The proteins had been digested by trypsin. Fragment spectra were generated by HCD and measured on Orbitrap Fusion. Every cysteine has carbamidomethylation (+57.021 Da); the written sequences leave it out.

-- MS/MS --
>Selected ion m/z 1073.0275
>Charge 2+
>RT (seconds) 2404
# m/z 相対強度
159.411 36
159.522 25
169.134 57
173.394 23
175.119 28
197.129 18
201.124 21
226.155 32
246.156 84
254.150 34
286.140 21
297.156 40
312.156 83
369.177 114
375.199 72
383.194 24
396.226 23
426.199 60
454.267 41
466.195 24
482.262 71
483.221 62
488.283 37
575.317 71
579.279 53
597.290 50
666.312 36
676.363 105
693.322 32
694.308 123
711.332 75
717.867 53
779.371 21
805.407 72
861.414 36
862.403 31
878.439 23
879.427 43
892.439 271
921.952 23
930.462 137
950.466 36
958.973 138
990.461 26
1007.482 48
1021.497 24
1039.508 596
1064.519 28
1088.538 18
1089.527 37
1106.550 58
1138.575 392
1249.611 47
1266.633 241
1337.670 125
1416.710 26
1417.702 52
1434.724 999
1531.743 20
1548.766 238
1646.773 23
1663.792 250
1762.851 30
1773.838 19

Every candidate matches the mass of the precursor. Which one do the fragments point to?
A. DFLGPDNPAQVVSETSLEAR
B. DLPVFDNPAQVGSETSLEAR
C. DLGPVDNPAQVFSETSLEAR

DLGPVDNPAQVFSETSLEAR (C). Looking at matched b and y ions, we get 8 for A, 9 for B and 27 for C.

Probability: 99%
Fragment ions:
m/z 169.134: int(PV-28)
m/z 175.119: y(1)
m/z 197.129: int(PV)
m/z 201.124: a(2)
m/z 246.156: y(2)
m/z 254.150: int(GPV)
m/z 286.140: b(3)
m/z 297.156: int(PAQ)
m/z 312.156: int(PVD)
m/z 369.177: int(GPVD)
m/z 375.199: y(3)
m/z 383.194: b(4)
m/z 396.226: int(PAQV)
m/z 426.199: int(PVDN)
m/z 454.267: a(5)
m/z 482.262: b(5)
m/z 488.283: y(4)
m/z 575.317: y(5)
m/z 579.279: b(6)-18
m/z 597.290: b(6)
m/z 676.363: y(6)
m/z 693.322: b(7)-18
m/z 694.308: b(7)-17
m/z 711.332: b(7)
m/z 717.867: y(13)^2
m/z 805.407: y(7)
m/z 861.414: b(9)-18
m/z 862.403: b(9)-17
m/z 879.427: b(9)
m/z 892.439: y(8)
m/z 921.952: y(17)-17^2
m/z 930.462: y(17)^2
m/z 950.466: y(18)-17^2
m/z 958.973: y(18)^2
m/z 990.461: b(10)-17
m/z 1007.482: b(10)
m/z 1021.497: y(9)-18
m/z 1039.508: y(9)
m/z 1064.519: p-17^2
m/z 1088.538: b(11)-18
m/z 1089.527: b(11)-17
m/z 1106.550: b(11)
m/z 1138.575: y(10)
m/z 1249.611: y(11)-17
m/z 1266.633: y(11)
m/z 1337.670: y(12)
m/z 1416.710: y(13)-18
m/z 1417.702: y(13)-17
m/z 1434.724: y(13)
m/z 1531.743: y(14)-17
m/z 1548.766: y(14)
m/z 1646.773: y(15)-17
m/z 1663.792: y(15)
m/z 1762.851: y(16)